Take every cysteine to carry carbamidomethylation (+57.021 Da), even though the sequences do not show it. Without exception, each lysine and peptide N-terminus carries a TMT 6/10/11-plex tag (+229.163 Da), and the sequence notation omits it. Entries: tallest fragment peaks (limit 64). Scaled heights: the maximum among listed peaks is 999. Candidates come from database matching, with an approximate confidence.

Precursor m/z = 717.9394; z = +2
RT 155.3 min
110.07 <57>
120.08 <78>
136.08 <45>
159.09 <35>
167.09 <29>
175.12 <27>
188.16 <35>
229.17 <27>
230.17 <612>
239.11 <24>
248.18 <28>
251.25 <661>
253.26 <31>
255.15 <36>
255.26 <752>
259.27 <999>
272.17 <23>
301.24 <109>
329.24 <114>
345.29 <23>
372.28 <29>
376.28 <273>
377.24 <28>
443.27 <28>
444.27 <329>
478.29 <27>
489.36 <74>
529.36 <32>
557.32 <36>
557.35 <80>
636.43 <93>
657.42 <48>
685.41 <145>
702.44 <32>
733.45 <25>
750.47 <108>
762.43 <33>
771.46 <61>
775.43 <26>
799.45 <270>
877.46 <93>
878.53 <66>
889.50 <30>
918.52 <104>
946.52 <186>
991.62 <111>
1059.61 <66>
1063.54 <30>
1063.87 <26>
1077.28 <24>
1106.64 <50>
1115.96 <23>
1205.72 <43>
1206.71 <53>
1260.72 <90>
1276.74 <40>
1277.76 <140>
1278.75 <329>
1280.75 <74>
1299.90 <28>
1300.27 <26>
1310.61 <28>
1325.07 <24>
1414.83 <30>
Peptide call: VDLQNFIK
Confidence: 0.99
Modifications: only the fixed ones; Mass error: -0.4 ppm; Explained intensity: 42%; Backbone bonds with an ion: 7 of 7; Protein match: Ankyrin repeat domain-containing protein 45 (MGAL_10B010104, A0A8B6HE85); Position in protein: 177-184
What each peak is: 230.17 [cleaved tag], 444.27 [b2], 376.28 [y1], 799.45 [b5], 946.52 [b6], 685.41 [b4], 329.24 [b1], 991.62 [y6], 301.24 [a1], 750.47 [y4], 918.52 [a6], 636.43 [y3], 557.35 [b3], 120.08 [immonium F], 489.36 [y2], 878.53 [y5], 1059.61 [b7], 771.46 [a5], 1106.64 [y7], 657.42 [a4], 529.36 [a3], 733.45 [y4-NH3]

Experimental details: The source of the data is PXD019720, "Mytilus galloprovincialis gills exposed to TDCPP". Sample origin: Mytilus galloprovincialis. Conditions of this sample: run type: fraction series; material: gills; mixed conditions: control, solvent control (acetone) and TDCPP 10 µg/L at 7 and 28 days; extract: high pH reversed-phase peptide fraction; fraction: fraction 7. Digested with trypsin. Instrument: LTQ Orbitrap Elite.